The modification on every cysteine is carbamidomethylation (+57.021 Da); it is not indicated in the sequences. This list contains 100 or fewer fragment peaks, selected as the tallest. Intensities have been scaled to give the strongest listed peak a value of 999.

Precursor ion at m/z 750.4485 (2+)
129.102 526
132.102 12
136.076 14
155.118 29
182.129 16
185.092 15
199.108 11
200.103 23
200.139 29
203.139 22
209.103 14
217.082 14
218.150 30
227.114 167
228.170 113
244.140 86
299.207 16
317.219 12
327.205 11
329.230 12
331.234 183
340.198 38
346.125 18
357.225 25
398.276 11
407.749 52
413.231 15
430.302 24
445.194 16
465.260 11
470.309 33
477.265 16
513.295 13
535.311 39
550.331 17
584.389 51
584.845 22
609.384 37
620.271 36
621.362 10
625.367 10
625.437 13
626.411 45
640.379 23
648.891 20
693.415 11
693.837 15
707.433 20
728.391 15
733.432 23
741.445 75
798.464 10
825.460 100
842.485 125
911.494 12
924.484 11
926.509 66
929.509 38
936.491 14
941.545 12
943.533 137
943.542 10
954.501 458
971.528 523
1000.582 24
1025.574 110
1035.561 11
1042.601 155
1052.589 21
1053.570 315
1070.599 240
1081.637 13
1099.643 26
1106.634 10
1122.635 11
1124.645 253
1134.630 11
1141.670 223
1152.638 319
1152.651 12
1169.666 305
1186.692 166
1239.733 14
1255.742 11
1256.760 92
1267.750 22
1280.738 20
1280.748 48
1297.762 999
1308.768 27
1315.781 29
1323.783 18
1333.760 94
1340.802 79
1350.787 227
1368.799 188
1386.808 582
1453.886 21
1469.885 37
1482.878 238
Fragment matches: 1297.76 = b11; 971.53 = b8; 954.50 = b8-NH3; 1152.64 = b10-NH3; 1053.57 = b9-NH3; 1169.67 = b10; 1070.60 = b9; 1350.79 = b12-H2O; 1141.67 = a10; 1368.80 = b12; 331.23 = y3; 227.11 = b2-NH3; 1042.60 = a9; 943.53 = a8; 842.49 = b7; 228.17 = int. VK; 825.46 = b7-NH3; 1256.76 = y11; 244.14 = b2; 1340.80 = a12; 741.45 = precursor-H2O^2+; 626.41 = b5; 340.20 = b3-NH3; 609.38 = b5-NH3; 470.31 = b4; 200.14 = int. KA; 357.23 = b3; 430.30 = y4; 640.38 = b11-H2O^2+; 203.14 = y2; 1052.59 = b9-H2O; 1280.74 = b11-NH3; 346.13 = int. SEE; 299.21 = int. VKA; 445.19 = int. SEEV; 477.27 = b8-H2O^2+; 413.23 = b7-NH3^2+; 217.08 = int. SE; 1239.73 = y11-NH3; 132.10 = y1; 329.23 = a3; 398.28 = int. VVKA
ID: SRIIRSEEVVKAI, 0.99
Molecular formula: C65H118N20O20
Precursor mass error: -0.5 ppm
Share of listed intensity explained: 65%
Backbone bonds with an ion: 10 of 12
Source protein: Large ribosomal subunit protein uL4 (rpl-4, O02056)
Protein positions: 290-302
Protein's organism: Caenorhabditis elegans
Specificity: one end was not made by the enzyme
Stretches of unproven order: S1-R2, S6-E7

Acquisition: The sample material stems from Caenorhabditis elegans. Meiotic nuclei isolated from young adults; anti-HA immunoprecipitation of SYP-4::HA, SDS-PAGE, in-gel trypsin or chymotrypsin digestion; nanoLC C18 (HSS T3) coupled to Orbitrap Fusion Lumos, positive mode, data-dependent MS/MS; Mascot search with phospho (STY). Sample details: strain: syp-4::ha(ie29); gfp::cosa-1(meIs8); genotype: HA-tagged SYP-4, GFP-tagged COSA-1; material: meiotic nuclei from germline; time: young adult (48 hours after L1); medium: peptone-enriched nematode growth medium with E. coli OP50; treatment: bait: anti-HA antibody (SYP-4::HA); extract: anti-HA immunoprecipitation, in-gel digestion. Proteolytic enzyme: chymotrypsin.